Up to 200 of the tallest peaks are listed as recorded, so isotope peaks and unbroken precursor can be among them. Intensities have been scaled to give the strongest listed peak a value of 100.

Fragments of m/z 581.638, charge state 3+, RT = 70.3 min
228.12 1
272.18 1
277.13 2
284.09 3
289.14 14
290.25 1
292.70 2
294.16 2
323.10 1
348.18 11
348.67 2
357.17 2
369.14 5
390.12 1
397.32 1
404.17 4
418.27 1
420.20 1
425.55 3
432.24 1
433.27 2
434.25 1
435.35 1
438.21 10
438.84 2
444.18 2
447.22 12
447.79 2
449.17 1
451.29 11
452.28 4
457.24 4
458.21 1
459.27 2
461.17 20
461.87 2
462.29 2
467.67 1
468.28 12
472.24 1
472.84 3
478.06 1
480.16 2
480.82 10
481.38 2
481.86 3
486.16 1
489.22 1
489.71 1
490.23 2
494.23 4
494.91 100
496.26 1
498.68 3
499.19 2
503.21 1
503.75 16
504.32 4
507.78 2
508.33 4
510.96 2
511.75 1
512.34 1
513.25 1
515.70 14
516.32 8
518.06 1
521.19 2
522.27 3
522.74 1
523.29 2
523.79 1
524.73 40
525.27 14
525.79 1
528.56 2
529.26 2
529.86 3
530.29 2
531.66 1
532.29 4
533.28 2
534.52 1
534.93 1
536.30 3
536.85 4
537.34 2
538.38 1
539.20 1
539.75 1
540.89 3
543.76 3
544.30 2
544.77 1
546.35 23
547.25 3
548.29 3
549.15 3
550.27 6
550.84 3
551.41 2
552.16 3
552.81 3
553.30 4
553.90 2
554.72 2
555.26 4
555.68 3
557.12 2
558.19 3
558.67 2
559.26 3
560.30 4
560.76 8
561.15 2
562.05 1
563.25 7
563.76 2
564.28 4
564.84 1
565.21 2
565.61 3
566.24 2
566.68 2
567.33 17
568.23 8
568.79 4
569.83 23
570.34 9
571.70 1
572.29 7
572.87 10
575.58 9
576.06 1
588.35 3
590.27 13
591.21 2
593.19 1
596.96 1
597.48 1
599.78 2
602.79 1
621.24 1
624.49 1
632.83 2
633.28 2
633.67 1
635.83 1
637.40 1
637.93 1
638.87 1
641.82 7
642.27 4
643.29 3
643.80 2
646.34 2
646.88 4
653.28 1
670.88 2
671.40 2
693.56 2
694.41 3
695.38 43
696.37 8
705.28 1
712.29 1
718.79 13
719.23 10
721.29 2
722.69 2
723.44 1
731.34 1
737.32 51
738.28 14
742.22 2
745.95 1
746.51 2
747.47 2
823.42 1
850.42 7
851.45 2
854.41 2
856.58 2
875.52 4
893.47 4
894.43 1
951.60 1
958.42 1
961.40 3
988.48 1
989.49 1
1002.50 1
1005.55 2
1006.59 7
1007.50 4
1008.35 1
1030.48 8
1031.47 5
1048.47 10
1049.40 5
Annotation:
289.14: y2
404.17: y3
461.17: y4
590.27: y5
737.32: y6
369.14: y6²⁺
850.42: y7
1048.47: y9
524.73: y9²⁺
468.28: b1
567.33: b2
695.38: b3
348.18: b3²⁺
893.47: b5
447.22: b5²⁺
1006.59: b6
503.75: b6²⁺
515.70: y9-H2O²⁺
875.52: b5-H2O
494.91: b6-H2O²⁺
718.79: b10-H2O²⁺
575.58: precursor-H2O³⁺
568.23: b2 13C
591.21: y5 13C
696.37: b3 13C
738.28: y6 13C
851.45: y7 13C
894.43: b5 13C
1007.50: b6 13C
1049.40: y9 13C
Proposed peptides:
1. [+304.2071]-YVQPTIFEGDNR (prob. 99%)
Calculated monoisotopic mass: 1741.8960 Da | Explained intensity: 50% | Bond coverage: 9 of 11 | Order not shown by the fragments: P4-T5, N11-R12

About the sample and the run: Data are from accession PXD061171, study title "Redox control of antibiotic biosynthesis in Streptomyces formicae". The origin of the sample is Streptomyces formicae. Peptides were produced with trypsin as the protease. Spectra were acquired by CID fragmentation; the instrument was Orbitrap Eclipse. Fragment m/z values are accurate only to about 0.5.